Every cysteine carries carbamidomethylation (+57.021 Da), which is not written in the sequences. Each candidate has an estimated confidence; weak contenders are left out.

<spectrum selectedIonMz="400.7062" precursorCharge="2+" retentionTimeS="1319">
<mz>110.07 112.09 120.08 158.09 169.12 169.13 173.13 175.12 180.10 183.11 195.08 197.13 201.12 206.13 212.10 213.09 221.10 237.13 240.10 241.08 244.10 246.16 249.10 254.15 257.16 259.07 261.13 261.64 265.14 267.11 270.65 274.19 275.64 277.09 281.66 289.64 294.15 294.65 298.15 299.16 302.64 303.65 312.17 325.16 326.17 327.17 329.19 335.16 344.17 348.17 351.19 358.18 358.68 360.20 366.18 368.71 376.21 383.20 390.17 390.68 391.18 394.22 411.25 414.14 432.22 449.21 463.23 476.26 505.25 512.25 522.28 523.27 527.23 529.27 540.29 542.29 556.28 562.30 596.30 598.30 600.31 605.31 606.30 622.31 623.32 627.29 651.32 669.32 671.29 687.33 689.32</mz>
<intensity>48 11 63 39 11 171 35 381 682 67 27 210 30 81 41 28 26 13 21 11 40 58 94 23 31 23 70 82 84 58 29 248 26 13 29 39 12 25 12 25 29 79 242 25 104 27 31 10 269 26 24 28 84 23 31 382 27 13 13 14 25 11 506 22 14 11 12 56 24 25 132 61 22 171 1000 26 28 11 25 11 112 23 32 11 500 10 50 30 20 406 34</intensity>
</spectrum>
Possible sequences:
1. LM[+15.9949]EHVR	0.80
2. IM[+15.9949]EHVR	0.15
Fragment matches (best match): 540.29 y4 | 411.25 y3 | 623.32 y5-CH4SO | 687.33 y5 | 368.71 precursor-CH4SO^2+ | 175.12 y1 | 344.17 y5^2+ | 274.19 y2 | 312.17 y5-CH4SO^2+ | 197.13 b2-CH4SO | 522.28 y4-H2O | 326.17 b3-CH4SO | 249.10 internal EH-H2O | 261.64 y4-H2O^2+ | 261.13 b2 | 267.11 internal EH | 110.07 imm. H | 158.09 y1-NH3 | 366.18 internal EHV | 257.16 y2-NH3 | 669.32 y5-H2O | 270.65 y4^2+ | 348.17 internal EHV-H2O | 259.07 internal M[+15.9949]E-H2O | 414.14 internal M[+15.9949]EH | 527.23 b4 | 390.17 b3 | 277.09 internal M[+15.9949]E | 237.13 internal HV | 463.23 b4-CH4SO | 112.09 imm. R-NH3 | 394.22 y3-NH3 | 562.30 b5-CH4SO | 335.16 y5-H2O^2+

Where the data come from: Derived from Homo sapiens. The digesting enzyme was trypsin. Which fragmentation method? HCD.